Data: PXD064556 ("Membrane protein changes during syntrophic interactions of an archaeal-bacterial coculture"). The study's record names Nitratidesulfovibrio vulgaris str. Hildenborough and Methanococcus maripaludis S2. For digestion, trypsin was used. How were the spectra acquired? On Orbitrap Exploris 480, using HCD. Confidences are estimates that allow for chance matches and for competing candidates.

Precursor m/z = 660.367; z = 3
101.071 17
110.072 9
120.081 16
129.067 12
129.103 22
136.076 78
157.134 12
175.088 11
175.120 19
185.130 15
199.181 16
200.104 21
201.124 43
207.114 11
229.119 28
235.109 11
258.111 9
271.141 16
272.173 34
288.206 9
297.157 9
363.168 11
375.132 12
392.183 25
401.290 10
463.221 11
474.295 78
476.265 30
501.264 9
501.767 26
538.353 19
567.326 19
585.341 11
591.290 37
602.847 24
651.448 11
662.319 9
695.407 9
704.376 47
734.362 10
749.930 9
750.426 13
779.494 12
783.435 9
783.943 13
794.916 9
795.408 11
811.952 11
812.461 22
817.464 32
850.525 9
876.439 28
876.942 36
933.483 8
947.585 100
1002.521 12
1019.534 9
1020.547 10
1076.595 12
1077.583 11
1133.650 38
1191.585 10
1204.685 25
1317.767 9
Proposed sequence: DLYAQALAGEPAQLHLLR
Chance of being right: 0.99
PTMs: none | Molecular formula: C89H143N25O26 | Theoretical neutral mass: 1978.0636 Da | Intensity explained: 58% | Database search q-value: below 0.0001 | Taxon: Nitratidesulfovibrio vulgaris | Precursor neutral mass: 1978.079 Da
Fragment assignments:
101.071: Imm-Q
110.072: Imm-H
129.067: int(AG)
136.076: Imm-Y
157.134: int(AL-CO)
175.120: y1
185.130: int(AL)
200.104: int(AQ)
201.124: a2
207.114: int(YA-CO)
229.119: b2
235.109: int(YA)
258.111: int(AGE)
271.141: int(AQA)
288.206: y2
297.157: int(PAQ)
363.168: int(YAQ)
392.183: b3
401.290: y3
463.221: b4
474.295: y8^2+
538.353: y4
567.326: y10^2+
602.847: y11^2+
662.319: b6
749.930: y14-H2O^2+
750.426: y14-NH3^2+
779.494: y6
850.525: y7
947.585: y8
1133.650: y10
1204.685: y11
1317.767: y12